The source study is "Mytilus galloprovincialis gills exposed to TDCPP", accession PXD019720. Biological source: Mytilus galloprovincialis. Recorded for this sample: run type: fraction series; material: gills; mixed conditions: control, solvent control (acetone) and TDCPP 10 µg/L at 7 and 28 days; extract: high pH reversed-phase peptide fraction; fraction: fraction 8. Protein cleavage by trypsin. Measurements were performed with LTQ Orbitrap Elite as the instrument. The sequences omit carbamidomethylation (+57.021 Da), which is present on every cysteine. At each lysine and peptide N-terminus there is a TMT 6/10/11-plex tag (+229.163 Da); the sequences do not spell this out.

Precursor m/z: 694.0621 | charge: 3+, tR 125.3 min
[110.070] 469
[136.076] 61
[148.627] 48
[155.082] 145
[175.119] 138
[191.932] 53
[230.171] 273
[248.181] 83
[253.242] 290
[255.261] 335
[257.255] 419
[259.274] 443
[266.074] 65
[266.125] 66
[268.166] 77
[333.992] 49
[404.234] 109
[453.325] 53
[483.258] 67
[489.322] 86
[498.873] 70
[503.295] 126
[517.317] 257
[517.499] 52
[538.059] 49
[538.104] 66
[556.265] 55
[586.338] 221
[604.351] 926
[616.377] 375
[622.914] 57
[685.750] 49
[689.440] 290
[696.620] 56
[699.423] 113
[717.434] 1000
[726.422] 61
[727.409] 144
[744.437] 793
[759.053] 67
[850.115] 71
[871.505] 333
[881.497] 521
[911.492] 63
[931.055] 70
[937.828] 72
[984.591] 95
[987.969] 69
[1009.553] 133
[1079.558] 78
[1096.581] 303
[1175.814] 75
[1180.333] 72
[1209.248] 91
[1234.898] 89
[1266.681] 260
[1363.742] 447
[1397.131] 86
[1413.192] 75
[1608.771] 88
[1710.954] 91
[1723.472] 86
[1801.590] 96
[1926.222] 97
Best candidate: SSISIPGLSQHQLASVAR, probability 0.99
Elemental formula: C87[13C]4H155N26[15N]O28; Monoisotopic mass: 2079.1639 Da; Mass error: +0.3 ppm; Matched intensity: 68%; Backbone bonds with an ion: 13 of 17; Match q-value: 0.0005; From protein: Dynein heavy chain 1, cytosolic (MGAL_10B028898, A0A8B6BRE7); Protein's organism: Mytilus galloprovincialis; Measured neutral mass: 2079.164 Da
Identified fragments: 110.070 (imm(H)) | 155.082 (internal PG) | 175.119 (y_1) | 230.171 (whole tag) | 266.125 (internal QH) | 268.166 (internal IPG) | 404.234 (b_2) | 483.258 (internal PGLSQ) | 489.322 (a_3) | 503.295 (y_5) | 517.317 (b_3) | 586.338 (b_4-H2O) | 604.351 (b_4) | 616.377 (y_6) | 689.440 (a_5) | 699.423 (b_5-H2O) | 717.434 (b_5) | 726.422 (y_7-H2O) | 727.409 (y_7-NH3) | 744.437 (y_7) | 871.505 (b_7) | 881.497 (y_8) | 984.591 (b_8) | 1009.553 (y_9) | 1079.558 (y_10-NH3) | 1096.581 (y_10) | 1266.681 (y_12) | 1363.742 (y_13)